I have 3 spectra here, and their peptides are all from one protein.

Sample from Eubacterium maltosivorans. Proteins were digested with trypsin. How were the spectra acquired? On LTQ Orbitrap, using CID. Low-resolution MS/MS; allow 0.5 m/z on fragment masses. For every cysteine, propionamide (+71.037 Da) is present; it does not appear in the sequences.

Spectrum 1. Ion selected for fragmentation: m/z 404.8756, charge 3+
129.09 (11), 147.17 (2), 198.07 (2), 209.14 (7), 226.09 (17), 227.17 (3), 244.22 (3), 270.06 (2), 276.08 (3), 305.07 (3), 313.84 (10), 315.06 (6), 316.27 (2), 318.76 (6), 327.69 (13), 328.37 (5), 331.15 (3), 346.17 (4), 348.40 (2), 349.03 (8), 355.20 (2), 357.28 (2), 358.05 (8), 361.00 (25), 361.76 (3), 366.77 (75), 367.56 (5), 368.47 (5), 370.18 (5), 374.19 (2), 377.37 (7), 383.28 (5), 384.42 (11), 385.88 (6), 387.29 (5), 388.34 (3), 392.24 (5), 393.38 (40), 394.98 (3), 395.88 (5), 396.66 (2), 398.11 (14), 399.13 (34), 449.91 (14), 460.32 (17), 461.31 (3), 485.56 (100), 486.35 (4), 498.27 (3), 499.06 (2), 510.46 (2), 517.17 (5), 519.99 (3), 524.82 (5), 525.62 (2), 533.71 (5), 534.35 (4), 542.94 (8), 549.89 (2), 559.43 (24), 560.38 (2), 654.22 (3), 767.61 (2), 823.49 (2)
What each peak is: 129.09: y1-18, 147.17: y1, 226.09: b2-18, 244.22: b2, 313.84: b9^3, 327.69: b6^2, 346.17: y4, 366.77: y11^3, 377.37: b7^2, 384.42: y8^2, 399.13: precursor-18^3, 449.91: y9^2, 460.32: y5, 461.31: y5 13C, 485.56: y10^2, 517.17: b5, 559.43: y6, 560.38: y6 13C, 654.22: b6, 767.61: y8
Call: DKAMAHVNAGAK, high, 99%

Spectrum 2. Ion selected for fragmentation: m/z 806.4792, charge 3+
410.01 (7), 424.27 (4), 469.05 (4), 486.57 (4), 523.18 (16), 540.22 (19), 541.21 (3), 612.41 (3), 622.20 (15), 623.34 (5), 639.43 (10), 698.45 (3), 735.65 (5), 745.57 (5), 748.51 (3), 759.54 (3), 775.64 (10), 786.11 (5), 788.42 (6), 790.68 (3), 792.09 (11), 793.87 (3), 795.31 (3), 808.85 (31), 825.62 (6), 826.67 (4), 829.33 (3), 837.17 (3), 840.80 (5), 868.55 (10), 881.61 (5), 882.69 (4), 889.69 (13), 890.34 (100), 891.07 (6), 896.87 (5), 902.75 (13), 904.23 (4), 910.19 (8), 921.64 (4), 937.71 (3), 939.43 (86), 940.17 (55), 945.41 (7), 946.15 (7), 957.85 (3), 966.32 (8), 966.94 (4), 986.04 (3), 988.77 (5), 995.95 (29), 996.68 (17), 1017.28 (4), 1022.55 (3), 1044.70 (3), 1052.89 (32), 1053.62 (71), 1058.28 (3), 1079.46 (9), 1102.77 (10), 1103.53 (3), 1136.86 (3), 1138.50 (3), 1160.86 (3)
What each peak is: 540.22: b6, 541.21: b6 13C, 639.43: b7, 698.45: y6, 775.64: b17^2 or y16-18^2, 868.55: y8, 890.34: y18^2, 910.19: b20^2, 939.43: y19^2, 995.95: y20^2, 1053.62: y21^2, 1079.46: b23^2, 1102.77: y22^2
Call: AAAVNIVPNSTGAAKAIGLVIPELK, high, 99%

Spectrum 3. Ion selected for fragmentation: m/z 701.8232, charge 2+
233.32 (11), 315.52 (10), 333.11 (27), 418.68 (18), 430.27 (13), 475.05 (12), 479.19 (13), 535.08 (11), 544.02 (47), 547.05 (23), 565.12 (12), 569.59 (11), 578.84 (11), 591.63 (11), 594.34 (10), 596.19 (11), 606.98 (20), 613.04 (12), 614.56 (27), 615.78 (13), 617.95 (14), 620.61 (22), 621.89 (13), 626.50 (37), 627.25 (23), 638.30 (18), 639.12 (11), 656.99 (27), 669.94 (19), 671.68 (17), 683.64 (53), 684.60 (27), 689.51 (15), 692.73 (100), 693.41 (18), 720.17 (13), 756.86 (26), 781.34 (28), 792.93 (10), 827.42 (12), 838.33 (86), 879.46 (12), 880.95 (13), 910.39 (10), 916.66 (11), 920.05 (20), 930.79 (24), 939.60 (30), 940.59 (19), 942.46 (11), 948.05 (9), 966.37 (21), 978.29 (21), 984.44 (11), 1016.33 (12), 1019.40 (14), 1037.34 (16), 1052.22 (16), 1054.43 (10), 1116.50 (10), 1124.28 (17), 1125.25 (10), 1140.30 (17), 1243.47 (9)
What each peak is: 333.11: y3, 547.05: b5-18, 565.12: b5, 692.73: precursor-18^2, 781.34: y7, 838.33: y8, 966.37: y9, 1019.40: y10-18, 1037.34: y10, 1124.28: y11 or b11-17
Call: YDSAQGTYALADK, high, 99%

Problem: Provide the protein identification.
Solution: Glyceraldehyde-3-phosphate dehydrogenase (gap, A0A4P9CD46).

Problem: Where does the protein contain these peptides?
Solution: YDSAQGTYALADK (47-59), DKAMAHVNAGAK (106-117), AAAVNIVPNSTGAAKAIGLVIPELK (203-227).

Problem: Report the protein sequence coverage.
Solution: Coverage: 50 of 337 residues, 15%.